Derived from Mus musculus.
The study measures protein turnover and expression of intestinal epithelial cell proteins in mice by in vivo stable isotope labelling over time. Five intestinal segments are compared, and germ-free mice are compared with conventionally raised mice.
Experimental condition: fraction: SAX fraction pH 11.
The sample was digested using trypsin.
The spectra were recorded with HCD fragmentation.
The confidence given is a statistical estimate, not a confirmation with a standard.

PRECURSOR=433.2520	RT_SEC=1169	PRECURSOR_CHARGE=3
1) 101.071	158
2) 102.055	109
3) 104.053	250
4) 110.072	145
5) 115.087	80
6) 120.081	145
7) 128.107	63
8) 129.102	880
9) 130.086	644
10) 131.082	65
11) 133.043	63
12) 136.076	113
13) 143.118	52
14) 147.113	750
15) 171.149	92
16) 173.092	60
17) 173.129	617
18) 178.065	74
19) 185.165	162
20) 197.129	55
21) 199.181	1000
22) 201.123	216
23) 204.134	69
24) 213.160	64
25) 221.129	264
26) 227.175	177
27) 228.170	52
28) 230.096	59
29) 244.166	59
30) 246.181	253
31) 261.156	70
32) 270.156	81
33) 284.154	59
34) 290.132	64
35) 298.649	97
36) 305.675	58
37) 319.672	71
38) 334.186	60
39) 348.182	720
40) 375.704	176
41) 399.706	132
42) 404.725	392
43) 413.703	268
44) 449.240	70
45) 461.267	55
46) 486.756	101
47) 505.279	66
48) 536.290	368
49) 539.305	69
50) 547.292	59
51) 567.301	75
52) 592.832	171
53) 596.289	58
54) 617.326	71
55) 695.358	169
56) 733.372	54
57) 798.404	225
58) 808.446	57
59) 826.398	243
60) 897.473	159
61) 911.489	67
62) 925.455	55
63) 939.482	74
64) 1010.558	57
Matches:
1. IIVSRSHAGMVK - 99%
Monoisotopic mass: 1296.7336 Da; Share of listed intensity explained: 43%; Bond coverage: 7 of 11; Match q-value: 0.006; Protein's organism: Mus musculus; Precursor neutral mass: 1296.734 Da
Matched peaks:
m/z 147.113: y1+
m/z 246.181: y2+
m/z 505.279: y5+
m/z 486.756: y9++
m/z 536.290: y10++
m/z 592.832: y11++
m/z 227.175: b2+
m/z 461.267: b9++
m/z 129.102: y1-H2O+
m/z 130.086: y1-NH3+
m/z 228.170: y2-H2O+
m/z 199.181: a2+
m/z 104.053: imm(M)
m/z 110.072: imm(H)